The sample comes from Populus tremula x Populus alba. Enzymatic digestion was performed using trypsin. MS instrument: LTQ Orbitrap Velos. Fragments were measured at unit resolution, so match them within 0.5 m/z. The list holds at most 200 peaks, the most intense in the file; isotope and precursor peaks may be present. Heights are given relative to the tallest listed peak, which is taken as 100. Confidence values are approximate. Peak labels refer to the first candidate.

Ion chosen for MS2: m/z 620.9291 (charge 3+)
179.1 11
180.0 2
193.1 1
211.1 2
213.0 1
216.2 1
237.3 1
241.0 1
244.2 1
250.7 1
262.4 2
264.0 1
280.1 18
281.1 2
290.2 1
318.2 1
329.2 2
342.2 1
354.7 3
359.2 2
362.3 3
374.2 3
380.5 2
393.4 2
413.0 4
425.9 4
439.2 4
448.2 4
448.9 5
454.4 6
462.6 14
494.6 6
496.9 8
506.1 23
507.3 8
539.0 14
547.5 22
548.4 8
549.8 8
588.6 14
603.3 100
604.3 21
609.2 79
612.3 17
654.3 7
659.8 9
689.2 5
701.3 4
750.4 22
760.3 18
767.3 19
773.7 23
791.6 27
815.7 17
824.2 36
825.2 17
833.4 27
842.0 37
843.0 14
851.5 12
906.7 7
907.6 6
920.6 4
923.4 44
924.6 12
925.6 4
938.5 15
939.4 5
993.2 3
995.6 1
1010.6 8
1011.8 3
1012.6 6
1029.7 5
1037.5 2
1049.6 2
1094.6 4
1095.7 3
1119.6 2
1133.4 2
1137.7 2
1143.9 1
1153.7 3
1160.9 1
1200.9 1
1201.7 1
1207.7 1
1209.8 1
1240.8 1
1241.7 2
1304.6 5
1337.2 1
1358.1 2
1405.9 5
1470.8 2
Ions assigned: y1 +C[Carbamidomethyl] 179.1; y2 +T 280.1; y3 +L 393.4; y6 +ENN 750.4; y7 +T 851.5; y8 +S 938.5; b3 +DYC[Carbamidomethyl] 439.2; b5 +SQ 654.3; b6 +L 767.3; b7 +G 824.2; b8 +V 923.4; b8(2+) 462.6; b9 +S 1010.6; b9(2+) 506.1; b14(2+) 791.6; b15(2+) +T 842.0; y5-H2O 603.3; b9-H2O(2+) 496.9; b10-H2O(2+) 547.5; b11-H2O(2+) or b11-NH3(2+) 612.3; y5-H2O 13C 604.3; b7 13C 825.2; b8 13C 924.6; y8 13C 939.4; b9 13C 1011.8
Plausible peptides:
- DYC[Carbamidomethyl]SQLGVSTENNLTC[Carbamidomethyl]	99%
Modifications: carbamidomethylation on C3 and carbamidomethylation on C16 | Chemical formula: C74H117N21O31S2 | Monoisotopic mass: 1859.7666 Da | Mass error: -0.6 ppm | Backbone bonds with an ion: 10 of 15 | Residues whose order the peaks leave open: D1-C3, S4-Q5, E11-N13